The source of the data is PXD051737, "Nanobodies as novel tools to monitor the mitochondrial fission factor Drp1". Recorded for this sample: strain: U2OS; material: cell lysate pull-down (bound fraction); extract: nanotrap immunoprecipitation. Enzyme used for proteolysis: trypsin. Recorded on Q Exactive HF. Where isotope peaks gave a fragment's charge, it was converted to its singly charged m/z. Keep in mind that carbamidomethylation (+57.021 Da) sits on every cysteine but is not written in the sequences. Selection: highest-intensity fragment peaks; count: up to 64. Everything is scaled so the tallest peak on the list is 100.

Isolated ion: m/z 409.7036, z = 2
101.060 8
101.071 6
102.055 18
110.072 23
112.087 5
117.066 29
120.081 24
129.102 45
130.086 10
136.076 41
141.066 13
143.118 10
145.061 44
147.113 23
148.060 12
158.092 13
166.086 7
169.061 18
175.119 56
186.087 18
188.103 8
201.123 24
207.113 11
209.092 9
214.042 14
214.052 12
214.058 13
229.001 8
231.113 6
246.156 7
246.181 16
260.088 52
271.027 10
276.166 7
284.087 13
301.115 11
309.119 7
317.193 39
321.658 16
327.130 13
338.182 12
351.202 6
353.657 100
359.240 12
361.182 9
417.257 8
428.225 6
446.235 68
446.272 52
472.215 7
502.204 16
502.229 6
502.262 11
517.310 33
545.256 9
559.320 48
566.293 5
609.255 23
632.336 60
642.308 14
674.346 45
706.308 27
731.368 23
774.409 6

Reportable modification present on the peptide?
No, there is none to report.

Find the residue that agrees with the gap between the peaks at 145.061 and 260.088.
The gap is 115.027, which matches aspartate (D), residue mass 115.027.

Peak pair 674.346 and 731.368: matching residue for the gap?
The gap comes to 57.022. The residue that fits is glycine (G), residue mass 57.021.

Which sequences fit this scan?
SGDLEAAR
Match probability: 0.99

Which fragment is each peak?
{"102.055": "imm E", "112.087": "imm R-NH3", "117.066": "a2", "145.061": "b2", "158.092": "y1-NH3", "175.119": "y1", "246.156": "y2", "260.088": "b3", "317.193": "y3", "428.225": "y4-H2O", "446.235": "y4", "559.320": "y5", "674.346": "y6", "731.368": "y7"}

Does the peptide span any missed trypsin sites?
There are none.

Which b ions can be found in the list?
b2 and b3.